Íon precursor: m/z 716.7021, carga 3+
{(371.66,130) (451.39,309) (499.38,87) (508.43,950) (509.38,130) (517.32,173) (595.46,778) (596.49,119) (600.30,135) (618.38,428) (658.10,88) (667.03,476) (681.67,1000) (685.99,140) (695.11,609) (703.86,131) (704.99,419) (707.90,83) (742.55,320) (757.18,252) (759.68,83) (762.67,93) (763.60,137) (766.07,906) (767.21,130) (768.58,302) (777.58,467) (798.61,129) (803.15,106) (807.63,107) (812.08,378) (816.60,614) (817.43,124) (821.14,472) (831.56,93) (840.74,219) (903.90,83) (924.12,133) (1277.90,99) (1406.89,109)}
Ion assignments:
451.39 y1
508.43 y2
595.46 y3
742.55 y4
667.03 y10 2+
766.07 y12 2+
816.60 y13 2+
924.12 y15 2+
517.32 b5
703.86 b14 2+
777.58 b15 2+
821.14 b16 2+
658.10 y10-H2O 2+
757.18 y12-H2O 2+
807.63 y13-H2O 2+
499.38 b5-H2O
600.30 b6-H2O
695.11 b14-H2O 2+
768.58 b15-H2O 2+
812.08 b16-H2O 2+
840.74 b17-H2O 2+
618.38 b6 or y9 2+
509.38 y2 iso1
596.49 y3 iso1
Proposed peptide: TAESQTPTPSATSFFSGK(+304.21)
Certainty: probable
Mods: a TMTpro tag on K18; Formula: C88[13C]7H147N21[15N]2O33; Calculated mass: 2147.0707 Da; Error: +6.4 ppm; Explained intensity: 74%; Bond coverage: 8 of 17; From protein: Double-stranded RNA-specific adenosine deaminase (ADAR, P55265); Position in protein: 596-613; Organism: Homo sapiens

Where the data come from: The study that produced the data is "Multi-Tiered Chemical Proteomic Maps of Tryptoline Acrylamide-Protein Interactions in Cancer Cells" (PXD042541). The biological source of the sample is Homo sapiens. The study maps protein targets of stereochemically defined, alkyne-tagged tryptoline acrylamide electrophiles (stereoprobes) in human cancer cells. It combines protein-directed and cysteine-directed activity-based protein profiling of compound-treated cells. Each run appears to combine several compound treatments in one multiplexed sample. Proteolysis was carried out with trypsin. How were the ions fragmented? By CID. Expect fragment mass errors of up to 0.5 m/z.